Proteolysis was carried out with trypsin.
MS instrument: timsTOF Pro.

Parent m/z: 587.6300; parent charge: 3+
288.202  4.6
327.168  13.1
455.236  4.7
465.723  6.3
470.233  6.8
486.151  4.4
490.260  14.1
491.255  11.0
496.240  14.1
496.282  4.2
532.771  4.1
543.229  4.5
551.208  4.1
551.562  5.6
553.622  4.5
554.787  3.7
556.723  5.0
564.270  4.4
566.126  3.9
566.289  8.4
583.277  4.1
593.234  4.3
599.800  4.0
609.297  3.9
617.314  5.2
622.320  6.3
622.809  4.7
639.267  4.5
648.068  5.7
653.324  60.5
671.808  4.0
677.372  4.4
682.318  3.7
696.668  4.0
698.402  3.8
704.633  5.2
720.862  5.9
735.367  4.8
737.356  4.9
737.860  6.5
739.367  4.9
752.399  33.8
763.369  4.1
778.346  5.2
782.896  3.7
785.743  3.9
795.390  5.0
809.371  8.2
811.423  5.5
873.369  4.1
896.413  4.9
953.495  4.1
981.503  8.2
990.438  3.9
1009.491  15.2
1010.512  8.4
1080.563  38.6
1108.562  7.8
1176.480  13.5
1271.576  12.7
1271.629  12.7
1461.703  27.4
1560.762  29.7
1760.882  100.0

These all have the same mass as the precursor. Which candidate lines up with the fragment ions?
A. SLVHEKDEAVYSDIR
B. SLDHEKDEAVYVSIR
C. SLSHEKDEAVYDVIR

A fits best.

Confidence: 99%
Matched peaks: y(2) 288.20 | y(4) 490.26 | y(5) 653.32 | y(5)(2+) 327.17 | y(6) 752.40 | y(12) 1461.70 | y(13) 1560.76 | b(5) 566.29 | b(9) 1009.49 | b(10) 1108.56 | b(10)(2+) 554.79 | b(11) 1271.63 | b(13)(2+) 737.36 | y(6)-17 735.37 | b(6)-17 677.37 | b(9)-18(2+) 496.24 | a(9) 981.50 | a(10) 1080.56 | precursor 1760.88 | b(13)(2+) 13C 737.86